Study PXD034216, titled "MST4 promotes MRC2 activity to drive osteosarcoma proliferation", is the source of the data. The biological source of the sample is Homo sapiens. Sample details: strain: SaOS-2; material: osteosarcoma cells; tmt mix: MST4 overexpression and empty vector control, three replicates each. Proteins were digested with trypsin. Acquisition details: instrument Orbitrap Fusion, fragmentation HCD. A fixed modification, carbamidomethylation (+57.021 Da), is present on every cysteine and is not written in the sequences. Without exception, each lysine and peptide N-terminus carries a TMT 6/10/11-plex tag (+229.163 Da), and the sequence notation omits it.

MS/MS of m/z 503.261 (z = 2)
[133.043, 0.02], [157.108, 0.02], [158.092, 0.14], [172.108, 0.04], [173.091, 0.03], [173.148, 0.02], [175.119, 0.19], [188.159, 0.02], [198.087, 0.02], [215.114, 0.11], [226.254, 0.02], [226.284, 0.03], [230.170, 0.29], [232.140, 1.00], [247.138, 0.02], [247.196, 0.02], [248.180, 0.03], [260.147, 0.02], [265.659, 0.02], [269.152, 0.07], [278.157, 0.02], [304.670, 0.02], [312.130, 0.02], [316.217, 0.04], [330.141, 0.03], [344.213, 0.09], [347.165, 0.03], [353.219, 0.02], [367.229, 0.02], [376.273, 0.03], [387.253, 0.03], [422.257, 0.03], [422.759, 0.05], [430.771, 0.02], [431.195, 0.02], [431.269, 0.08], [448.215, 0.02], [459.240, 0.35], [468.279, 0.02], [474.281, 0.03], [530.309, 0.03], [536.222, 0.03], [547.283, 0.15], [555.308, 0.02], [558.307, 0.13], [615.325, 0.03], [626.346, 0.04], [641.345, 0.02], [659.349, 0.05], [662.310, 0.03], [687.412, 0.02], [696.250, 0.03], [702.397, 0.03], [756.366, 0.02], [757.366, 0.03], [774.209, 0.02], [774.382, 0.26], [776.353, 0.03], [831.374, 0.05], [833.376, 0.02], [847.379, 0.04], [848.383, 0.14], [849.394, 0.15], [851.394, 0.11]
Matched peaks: y1 +R 175.119, y2 +G 232.140, y3 +D 347.165, y4 +T 448.215, y5 +V 547.283, y6 +D 662.310, b1 +N 344.213, b2 +D 459.240, b3 +V 558.307, b4 +T 659.349, b5 +D 774.382, y1-H2O 157.108, y1-NH3 158.092, y2-NH3 215.114, y3-NH3 330.141, b4-H2O 641.345, b5-H2O 756.366, a1 316.217, a3 530.309, cleaved tag 230.170
Hits: {"NDVTDGR": "99%"}
Modifications: only the fixed ones | Chemical formula: C37[13C]4H69N12[15N]O16 | Backbone bonds with an ion: 6 of 6 | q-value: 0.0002 | Neutral mass: 1004.507 Da | Order not shown by the fragments: none